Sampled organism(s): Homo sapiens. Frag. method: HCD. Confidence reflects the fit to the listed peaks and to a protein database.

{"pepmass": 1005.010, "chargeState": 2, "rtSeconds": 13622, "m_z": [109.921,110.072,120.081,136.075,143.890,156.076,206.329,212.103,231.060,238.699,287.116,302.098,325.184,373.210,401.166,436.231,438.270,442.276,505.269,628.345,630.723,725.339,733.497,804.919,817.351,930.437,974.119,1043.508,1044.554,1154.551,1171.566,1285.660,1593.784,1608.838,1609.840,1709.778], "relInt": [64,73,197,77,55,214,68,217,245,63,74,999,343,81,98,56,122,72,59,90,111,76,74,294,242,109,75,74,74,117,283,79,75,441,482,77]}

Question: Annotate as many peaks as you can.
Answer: 156.076 y1 +H, 287.116 y2 +M, 817.351 y7, 930.437 y8 +I, 1043.508 y9 +L, 1171.566 y10 +Q, 1608.838 y14, 804.919 y14(2+), 231.060 b2 +DD, 302.098 b3 +A, 401.166 b4 +V, 725.339 b7 +PNL, 1154.551 y10-17, 212.103 int(PN), 325.184 int(PNL), 438.270 int(PNLI), 110.072 imm(H), 1609.840 y14 iso1

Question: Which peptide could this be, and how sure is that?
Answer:
- DDAVPNLIQLITNSVEMH - secure

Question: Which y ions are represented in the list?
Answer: y1, y2, y7, y8, y9, y10 and y14.

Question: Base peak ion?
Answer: Ion: b3. m/z: 302.098. Corresponds to the first 3 residues (DDA), charge 1+.

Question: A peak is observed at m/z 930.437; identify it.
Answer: The peak at m/z 930.437 belongs to y8, i.e. the last 8 residues (ITNSVEMH), charge 1+.

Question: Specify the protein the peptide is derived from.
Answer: AP-1 complex subunit gamma-1 (AP1G1, O43747), residues 435 to 452.